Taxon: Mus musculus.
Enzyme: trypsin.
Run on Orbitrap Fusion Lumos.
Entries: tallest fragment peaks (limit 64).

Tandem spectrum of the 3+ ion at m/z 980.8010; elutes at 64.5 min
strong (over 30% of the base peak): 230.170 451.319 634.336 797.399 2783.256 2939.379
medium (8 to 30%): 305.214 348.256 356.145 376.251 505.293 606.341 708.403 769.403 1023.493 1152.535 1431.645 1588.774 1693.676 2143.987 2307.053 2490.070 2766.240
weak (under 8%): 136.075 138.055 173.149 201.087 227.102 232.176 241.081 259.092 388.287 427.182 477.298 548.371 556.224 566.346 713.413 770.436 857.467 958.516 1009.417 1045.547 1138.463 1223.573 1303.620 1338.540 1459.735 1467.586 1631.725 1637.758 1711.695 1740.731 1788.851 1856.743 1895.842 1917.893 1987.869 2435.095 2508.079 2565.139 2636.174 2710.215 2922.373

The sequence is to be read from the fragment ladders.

Charge 3+ and m/z 980.8010 put the neutral mass of the precursor at 2939.381 Da.

y fragments, read from the C-terminus, starting with one water and one proton (19.018):
y1 451.319: +432.301 = K(+304.21)
y2 566.346: +115.027 = D
y3 713.413: +147.067 = F
y4 770.436: +57.023 = G
y5 857.467: +87.031 = S
y6 958.516: +101.049 = T
y7 1045.547: +87.031 = S
y9 1303.620: +258.073 = perhaps E + E
y10 1459.735: +156.115 = R
y11 1588.774: +129.039 = E
y13 1788.851: +200.077 = a gap (could be A + E, in either order)
y14 1917.893: +129.042 = E
y16 2143.987: +226.094 = a gap (could be E + P, in either order)
y17 2307.053: +163.066 = Y
y19 2565.139: +258.086 = perhaps E + E
Remainder from the last y ion to MH+: 375.25 = A with the terminal +304.21

b ions, from the N-terminus, starting at a proton (1.007):
b1 376.251: +375.244 = A with the terminal +304.21
b2 505.293: +129.042 = E
b3 634.336: +129.043 = E
b4 797.399: +163.063 = Y
b6 1023.493: +226.094 = a gap (could be E + P, in either order)
b7 1152.535: +129.042 = E
b8 1223.573: +71.038 = A
b? 1637.758: +414.185 = an open gap
b? 1895.842: +258.084 = perhaps E + E
b? 2490.070: +594.228 = an open gap
From the final b ion to the full peptide (MH+, water subtracted): 432.31 = K(+304.21)

Between the cleavages of b 1223.573 and y 1588.774, by the precursor mass: 129.05 = E

These singly charged ions give only part of the sequence: (+304.21)-AEEY[gap 226.094]EAEER[gap 258.084]STSGFDK(+304.21).

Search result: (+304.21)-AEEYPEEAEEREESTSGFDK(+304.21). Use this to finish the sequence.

226.094: PE, 226.095 by calculation
258.084: EE, 258.085 by calculation
The whole peptide comes to 2939.381 Da, against 2939.381 measured.

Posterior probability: 0.99
Interpreted peaks:
imm(Y)	136.075
internal EA	201.087
internal PE	227.102
internal EE-H2O	241.081
internal EE	259.092
cleaved tag	305.214
a1	348.256
internal PEE	356.145
b1	376.251
internal PEEA	427.182
y1	451.319
a2	477.298
b2	505.293
internal PEEAE	556.224
y2	566.346
a3	606.341
b3	634.336
y3	713.413
a4	769.403
y4	770.436
b4	797.399
y5	857.467
y6	958.516
b6	1023.493
y7	1045.547
b7	1152.535
b8	1223.573
y9	1303.620
y10	1459.735
y11	1588.774
b11	1637.758
y13	1788.851
b13	1895.842
y14	1917.893
y16	2143.987
y17	2307.053
b19	2490.070
y19	2565.139